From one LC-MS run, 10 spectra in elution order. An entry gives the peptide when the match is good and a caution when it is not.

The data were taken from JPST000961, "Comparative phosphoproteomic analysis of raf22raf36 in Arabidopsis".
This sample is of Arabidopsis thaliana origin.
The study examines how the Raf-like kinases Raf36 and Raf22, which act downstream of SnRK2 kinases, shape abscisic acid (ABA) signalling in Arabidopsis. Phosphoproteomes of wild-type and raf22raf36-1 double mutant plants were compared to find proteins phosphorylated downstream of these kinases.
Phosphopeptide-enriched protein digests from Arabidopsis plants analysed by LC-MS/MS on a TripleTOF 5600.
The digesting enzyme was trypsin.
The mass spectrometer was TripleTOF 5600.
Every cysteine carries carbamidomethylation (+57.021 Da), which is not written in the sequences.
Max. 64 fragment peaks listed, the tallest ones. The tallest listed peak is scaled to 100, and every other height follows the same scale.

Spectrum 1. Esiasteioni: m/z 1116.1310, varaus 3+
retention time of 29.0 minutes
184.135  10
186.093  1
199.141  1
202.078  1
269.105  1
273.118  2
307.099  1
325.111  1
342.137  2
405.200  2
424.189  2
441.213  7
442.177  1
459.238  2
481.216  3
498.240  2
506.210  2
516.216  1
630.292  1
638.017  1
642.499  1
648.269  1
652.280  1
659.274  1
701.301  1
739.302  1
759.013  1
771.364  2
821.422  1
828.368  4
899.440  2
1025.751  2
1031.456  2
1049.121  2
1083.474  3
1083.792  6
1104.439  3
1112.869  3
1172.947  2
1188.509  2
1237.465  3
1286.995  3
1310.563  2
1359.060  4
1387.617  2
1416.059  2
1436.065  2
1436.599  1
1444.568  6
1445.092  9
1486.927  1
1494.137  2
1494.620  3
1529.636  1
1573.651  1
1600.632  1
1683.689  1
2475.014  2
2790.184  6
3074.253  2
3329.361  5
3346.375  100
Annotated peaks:
  273.118 b3
  342.137 b4-H2O
  405.200 y3
  441.213 b5-H2O
  498.240 b6-H2O
  630.292 b7
  771.364 y7-H3PO4
  828.368 y8-H3PO4
  1083.474 p-H3PO4^3
  1172.947 y22^2
  1188.509 b13
  1237.465 y23^2
  1359.060 y26^2
  1416.059 y27^2
  1436.065 y28-NH3^2
  1444.568 y28^2
  1494.137 y29^2
  1600.632 b32^2
  2790.184 y28-H3PO4
  3074.253 y30
  3346.375 p
Ranking:
1) SNASVGNGSVEDANTDASEVSKDDAGPAS[+79.9663]EEEK: 0.75
2) SNASVGNGSVEDANTDASEVS[+79.9663]KDDAGPASEEEK: 0.05
3) SNASVGNGSVEDANTDAS[+79.9663]EVSKDDAGPASEEEK: 0.05
Taxon: Arabidopsis thaliana

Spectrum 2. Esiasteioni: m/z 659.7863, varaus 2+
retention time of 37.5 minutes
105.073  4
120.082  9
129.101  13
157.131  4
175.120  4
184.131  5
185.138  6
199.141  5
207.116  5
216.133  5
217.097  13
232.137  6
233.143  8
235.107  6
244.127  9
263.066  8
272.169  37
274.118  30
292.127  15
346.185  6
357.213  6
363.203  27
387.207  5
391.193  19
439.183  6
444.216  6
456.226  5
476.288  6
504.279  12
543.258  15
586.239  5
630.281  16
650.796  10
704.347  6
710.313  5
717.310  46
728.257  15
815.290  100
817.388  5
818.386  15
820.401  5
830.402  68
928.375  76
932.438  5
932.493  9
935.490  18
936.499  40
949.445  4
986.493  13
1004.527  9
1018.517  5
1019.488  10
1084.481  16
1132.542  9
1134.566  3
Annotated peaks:
  120.082 imm F
  175.120 y1
  207.116 a2
  217.097 b2-H2O
  235.107 b2
  244.127 internal SGV
  272.169 y2
  274.118 b3-H2O
  292.127 b3
  357.213 internal SGVL
  363.203 a4
  391.193 b4
  456.226 y4-H3PO4
  476.288 a5
  504.279 b5
  543.258 y5-H3PO4
  630.281 y6-H3PO4
  717.310 y7-H3PO4
  728.257 y6
  815.290 y7
  830.402 y8-H3PO4
  928.375 y8
  986.493 y10-H3PO4
  1084.481 y10
Ranking:
1) FSGVLSSSDS[+79.9663]PR: 0.98
Modified residues: phosphorylation on S10
Intensity explained: 69%
Bond coverage: 7 of 11

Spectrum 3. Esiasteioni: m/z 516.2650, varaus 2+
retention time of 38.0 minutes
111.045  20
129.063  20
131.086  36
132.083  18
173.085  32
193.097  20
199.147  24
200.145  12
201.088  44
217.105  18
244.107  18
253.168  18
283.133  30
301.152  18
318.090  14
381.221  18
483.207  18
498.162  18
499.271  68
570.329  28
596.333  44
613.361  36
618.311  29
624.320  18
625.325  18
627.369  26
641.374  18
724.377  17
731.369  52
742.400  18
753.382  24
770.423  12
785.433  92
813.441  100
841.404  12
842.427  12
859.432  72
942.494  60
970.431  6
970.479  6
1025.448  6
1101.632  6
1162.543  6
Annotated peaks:
  201.088 y2-H2O
  301.152 b3
  570.329 b5
  618.311 y5
  627.369 b6
  813.441 b7
  842.427 y7-NH3
  859.432 y7
  942.494 b8
Ranking:
1) ATQLRGWEA: 0.99
Modified residues: none
Intensity explained: 33%
Bond coverage: 7 of 8

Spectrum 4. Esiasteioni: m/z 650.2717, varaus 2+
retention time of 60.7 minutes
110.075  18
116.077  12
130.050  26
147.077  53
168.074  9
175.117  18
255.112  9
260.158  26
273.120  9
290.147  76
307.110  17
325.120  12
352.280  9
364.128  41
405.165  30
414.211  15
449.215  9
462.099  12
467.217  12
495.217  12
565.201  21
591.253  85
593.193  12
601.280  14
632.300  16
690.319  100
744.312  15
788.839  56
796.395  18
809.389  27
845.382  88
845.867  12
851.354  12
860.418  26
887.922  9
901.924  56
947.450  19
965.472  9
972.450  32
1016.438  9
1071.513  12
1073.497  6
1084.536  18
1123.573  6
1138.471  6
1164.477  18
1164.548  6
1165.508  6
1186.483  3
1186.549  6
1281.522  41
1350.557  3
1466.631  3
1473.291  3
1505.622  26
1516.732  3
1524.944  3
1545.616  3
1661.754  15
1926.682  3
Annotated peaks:
  168.074 b2-H2O
  175.117 y1
  255.112 b3-H3PO4
  273.120 y2-NH3
  290.147 y2
  405.165 y3
  591.253 y4
  593.193 b6-NH3
  601.280 p-H3PO4^2
  690.319 y5
  860.418 y7
  947.450 y8
  1073.497 y10-H3PO4
Ranking:
1) QGS[+79.9663]SGIVWDDR: 0.95
Modified residues: phosphorylation on S3
Intensity explained: 33%
Bond coverage: 7 of 10

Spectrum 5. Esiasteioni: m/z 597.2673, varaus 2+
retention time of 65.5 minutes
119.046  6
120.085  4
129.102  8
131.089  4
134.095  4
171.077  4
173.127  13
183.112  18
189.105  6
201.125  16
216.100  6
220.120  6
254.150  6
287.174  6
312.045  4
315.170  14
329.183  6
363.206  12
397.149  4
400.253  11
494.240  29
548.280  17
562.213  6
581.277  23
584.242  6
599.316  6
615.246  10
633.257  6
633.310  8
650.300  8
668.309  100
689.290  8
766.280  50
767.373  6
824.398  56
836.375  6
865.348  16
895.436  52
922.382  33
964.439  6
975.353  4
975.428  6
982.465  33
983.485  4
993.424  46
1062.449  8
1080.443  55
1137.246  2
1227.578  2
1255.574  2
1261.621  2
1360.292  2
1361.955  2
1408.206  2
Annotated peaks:
  129.102 y1-H2O
  173.127 a2
  183.112 b2-H2O
  201.125 b2
  216.100 internal SAG
  254.150 b3-H2O
  315.170 internal SAGV
  329.183 b4
  363.206 y3-H3PO4
  494.240 y4-H3PO4
  548.280 p-H3PO4^2
  581.277 y5-H3PO4
  668.309 y6-H3PO4
  766.280 y6
  767.373 y7-H3PO4
  824.398 y8-H3PO4
  865.348 y7
  895.436 y9-H3PO4
  922.382 y8
  982.465 y10-H3PO4
  993.424 y9
  1062.449 y10-H2O
  1080.443 y10
Ranking:
1) ISAGVSSMS[+79.9663]FK: 0.98
Modified residues: phosphorylation on S9
Intensity explained: 80%
Bond coverage: 5 of 10

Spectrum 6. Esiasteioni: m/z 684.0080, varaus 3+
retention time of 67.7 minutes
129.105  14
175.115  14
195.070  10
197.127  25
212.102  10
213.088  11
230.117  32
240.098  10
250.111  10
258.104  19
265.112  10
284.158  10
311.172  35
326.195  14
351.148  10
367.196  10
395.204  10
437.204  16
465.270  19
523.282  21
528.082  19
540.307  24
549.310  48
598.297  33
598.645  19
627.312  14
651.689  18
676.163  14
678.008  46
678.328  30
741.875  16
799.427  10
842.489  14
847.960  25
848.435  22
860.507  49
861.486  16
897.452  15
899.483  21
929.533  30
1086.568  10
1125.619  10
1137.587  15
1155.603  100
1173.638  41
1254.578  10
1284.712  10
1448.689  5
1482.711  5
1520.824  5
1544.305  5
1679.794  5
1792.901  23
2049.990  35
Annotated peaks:
  230.117 a2
  240.098 b2-H2O
  258.104 b2
  311.172 internal PVN
  437.204 b4-NH3
  465.270 y8-H3PO4^2
  549.310 y4
  627.312 y10^2
  678.008 p-H2O^3
  678.328 p-NH3^3
  741.875 y12^2
  799.427 y14-H3PO4^2
  842.489 y7-H2O
  847.960 y15-H3PO4^2
  848.435 y14^2
  860.507 y7
  929.533 y8-H3PO4
  1155.603 y10-H3PO4
  1482.711 y12
  1792.901 y15
Ranking:
1) QEPVNTKPES[+79.9663]PTLVFQR: 0.90
Modified residues: phosphorylation on S10
Intensity explained: 53%
Bond coverage: 6 of 16

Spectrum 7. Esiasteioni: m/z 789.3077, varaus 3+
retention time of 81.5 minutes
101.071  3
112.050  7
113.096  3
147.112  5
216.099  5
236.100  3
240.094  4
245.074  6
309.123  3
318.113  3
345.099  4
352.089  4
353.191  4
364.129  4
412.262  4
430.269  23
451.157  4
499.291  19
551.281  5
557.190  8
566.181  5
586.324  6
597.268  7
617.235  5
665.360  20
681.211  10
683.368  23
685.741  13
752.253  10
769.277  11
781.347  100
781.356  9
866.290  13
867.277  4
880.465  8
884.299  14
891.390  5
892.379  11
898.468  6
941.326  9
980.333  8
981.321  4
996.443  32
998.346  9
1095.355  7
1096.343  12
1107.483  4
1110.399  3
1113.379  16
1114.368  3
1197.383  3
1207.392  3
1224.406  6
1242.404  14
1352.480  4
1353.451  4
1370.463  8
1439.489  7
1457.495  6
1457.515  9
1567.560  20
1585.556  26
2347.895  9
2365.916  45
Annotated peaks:
  101.071 a1
  147.112 y1
  216.099 a2
  352.089 internal PSS[+79.9663]
  364.129 b3-NH3
  412.262 y4-H2O
  430.269 y4
  451.157 b4-NH3
  499.291 y5-H3PO4
  557.190 b11^2
  566.181 b5-NH3
  586.324 y6-H3PO4
  597.268 y5
  681.211 b6-NH3
  683.368 y7-H3PO4
  685.741 b13^2
  752.253 b7-NH3
  769.277 b7
  781.347 y7
  866.290 b8-H2O
  867.277 b8-NH3
  884.299 b8
  891.390 y8-H2O
  892.379 y8-NH3
  898.468 y9-H3PO4
  941.326 b9
  980.333 b10-H2O
  981.321 b10-NH3
  996.443 y9
  998.346 b10
  1095.355 b11-H2O
  1096.343 b11-NH3
  1107.483 y10-NH3
  1110.399 b21^2
  1113.379 b11
  1224.406 b12-H2O
  1242.404 b12
  1352.480 b13-H2O
  1353.451 b13-NH3
  1370.463 b13
  1439.489 b14-H2O
  1457.495 b14
  1567.560 b15-H2O
  1585.556 b15
  2365.916 p
Ranking:
1) QDHSDDADGGDEQSQPSS[+79.9663]PSVK: 0.98
Modified residues: phosphorylation on S18
Intensity explained: 83%
Bond coverage: 12 of 21

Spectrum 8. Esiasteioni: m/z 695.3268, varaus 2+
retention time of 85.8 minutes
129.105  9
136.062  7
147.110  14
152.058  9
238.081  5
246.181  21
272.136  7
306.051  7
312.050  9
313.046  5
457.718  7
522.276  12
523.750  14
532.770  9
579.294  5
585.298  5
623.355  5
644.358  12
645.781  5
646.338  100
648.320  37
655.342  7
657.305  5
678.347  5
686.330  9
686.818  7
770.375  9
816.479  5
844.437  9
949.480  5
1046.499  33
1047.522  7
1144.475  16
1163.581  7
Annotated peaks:
  147.110 y1
  246.181 y2
  272.136 b2
  522.276 b4
  523.750 b10-H3PO4^2
  579.294 b5
  644.358 y6
  646.338 p-H3PO4^2
  648.320 b6-H3PO4
  686.818 p-NH3^2
  844.437 b8-H3PO4
  1046.499 b10-H3PO4
  1144.475 b10
Ranking:
1) RDLHGS[+79.9663]PVSDVK: 0.99
Modified residues: phosphorylation on S6
Intensity explained: 67%
Bond coverage: 6 of 11

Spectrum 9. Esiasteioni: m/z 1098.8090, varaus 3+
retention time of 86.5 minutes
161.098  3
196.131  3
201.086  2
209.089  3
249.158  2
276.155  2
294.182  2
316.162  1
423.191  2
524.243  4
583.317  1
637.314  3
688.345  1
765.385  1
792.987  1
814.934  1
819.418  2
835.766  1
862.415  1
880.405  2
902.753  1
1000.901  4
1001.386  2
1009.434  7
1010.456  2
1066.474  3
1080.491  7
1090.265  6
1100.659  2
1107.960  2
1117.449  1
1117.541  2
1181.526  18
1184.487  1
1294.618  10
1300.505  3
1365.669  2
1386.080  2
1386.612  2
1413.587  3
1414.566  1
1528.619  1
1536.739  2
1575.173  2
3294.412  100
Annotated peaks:
  276.155 y2
  423.191 y3
  524.243 y4
  637.314 y5
  765.385 y6
  880.405 y7
  1000.901 b18^2
  1009.434 y8
  1080.491 y9
  1107.960 b20^2
  1117.541 y10-CH4SO
  1181.526 y10
  1294.618 y11
  1300.505 b11
  1365.669 y12
  1386.080 b25^2
  1413.587 b12
  1528.619 b13
  1536.739 y14
  3294.412 p
Ranking:
1) IDES[+79.9663]DKTSTENIDETGNALTAEDQLTM[+15.9949]EK: 0.35
2) IDESDKTS[+79.9663]TENIDETGNALTAEDQLTM[+15.9949]EK: 0.30
3) IDESDKT[+79.9663]STENIDETGNALTAEDQLTM[+15.9949]EK: 0.20
4) IDESDKTST[+79.9663]ENIDETGNALTAEDQLTM[+15.9949]EK: 0.15

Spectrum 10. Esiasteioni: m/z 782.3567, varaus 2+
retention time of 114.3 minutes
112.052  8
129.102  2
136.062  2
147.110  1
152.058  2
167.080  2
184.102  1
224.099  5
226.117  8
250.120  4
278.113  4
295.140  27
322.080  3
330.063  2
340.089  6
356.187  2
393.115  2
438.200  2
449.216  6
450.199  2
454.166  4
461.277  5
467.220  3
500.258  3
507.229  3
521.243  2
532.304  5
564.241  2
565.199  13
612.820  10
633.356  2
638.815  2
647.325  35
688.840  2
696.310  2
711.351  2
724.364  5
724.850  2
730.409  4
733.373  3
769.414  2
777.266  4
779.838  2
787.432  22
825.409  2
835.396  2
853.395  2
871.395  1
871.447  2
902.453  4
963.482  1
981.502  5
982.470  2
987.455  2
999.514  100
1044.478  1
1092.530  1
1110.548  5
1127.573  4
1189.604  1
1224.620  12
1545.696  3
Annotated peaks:
  129.102 y1-H2O
  147.110 y1
  226.117 internal PQ
  322.080 b3-H2O
  340.089 b3
  393.115 internal S[+79.9663]PQ
  438.200 internal PQPD
  461.277 y5
  467.220 b5-H3PO4
  500.258 y11^2
  532.304 y6
  565.199 b5
  612.820 y13^2
  633.356 y7
  647.325 y14-H3PO4^2
  696.310 y14^2
  730.409 y8
  733.373 p-H3PO4^2
  769.414 y9-H2O
  777.266 b7
  787.432 y9
  902.453 y10
  981.502 y11-H2O
  982.470 y11-NH3
  999.514 y11
  1110.548 y12-NH3
  1127.573 y12
  1224.620 y13
Ranking:
1) ATS[+79.9663]PQPDGPTAGGSLK: 0.99
Modified residues: phosphorylation on S3
Intensity explained: 71%
Bond coverage: 11 of 15